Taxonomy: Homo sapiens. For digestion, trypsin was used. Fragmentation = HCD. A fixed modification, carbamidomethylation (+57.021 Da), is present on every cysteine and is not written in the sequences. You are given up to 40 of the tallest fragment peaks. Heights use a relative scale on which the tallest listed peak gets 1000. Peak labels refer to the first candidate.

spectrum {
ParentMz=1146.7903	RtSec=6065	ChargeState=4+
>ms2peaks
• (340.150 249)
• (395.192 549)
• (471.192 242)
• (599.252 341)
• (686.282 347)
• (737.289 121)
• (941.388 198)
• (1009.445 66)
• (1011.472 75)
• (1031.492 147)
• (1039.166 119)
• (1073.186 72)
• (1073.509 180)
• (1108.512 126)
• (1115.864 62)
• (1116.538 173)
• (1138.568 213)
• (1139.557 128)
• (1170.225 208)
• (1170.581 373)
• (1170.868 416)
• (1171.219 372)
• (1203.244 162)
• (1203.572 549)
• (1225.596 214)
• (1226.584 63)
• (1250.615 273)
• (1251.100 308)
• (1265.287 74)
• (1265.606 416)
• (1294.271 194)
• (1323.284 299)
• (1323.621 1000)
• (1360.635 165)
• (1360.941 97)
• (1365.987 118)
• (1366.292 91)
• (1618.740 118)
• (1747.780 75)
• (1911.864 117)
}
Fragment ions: y_9 at 1138.568, y_10 +S at 1225.596, y_13 +ETY at 1618.740, y_14 +E at 1747.780, y_17++ +NSL at 1031.492, y_21++ at 1250.615, y_26+++ at 1039.166, y_28+++ +ET at 1115.864, y_29+++ +Y at 1170.225, y_30+++ +V at 1203.244, y_31+++ +W at 1265.287, y_32+++ +S at 1294.271, y_33+++ +S at 1323.284, y_34+++ +Q at 1365.987, b_3-NH3 at 340.150, b_4-NH3 at 471.192, b_5-NH3 at 599.252, b_6-NH3 at 686.282, y_30+++ isotope at 1203.572, y_33+++ isotope at 1323.621
Best match: QLDMQSSWVYETGRLCEPEVLNSLEETYSPFFRNNSEK via the M+1 peak, 85%
Theoretical neutral mass: 4582.1057 Da; Matched intensity: 55%; Cleavages seen: 14 of 37; Protein: Zinc finger CCCH domain-containing protein 14 (ZC3H14, Q6PJT7); Observed mass: 4583.132 Da (M+1 peak); Residues whose order the peaks leave open: Q1-M4, E11-T12, G13-E17, P18-L21, N22-L24, E26-Y28, P30-K38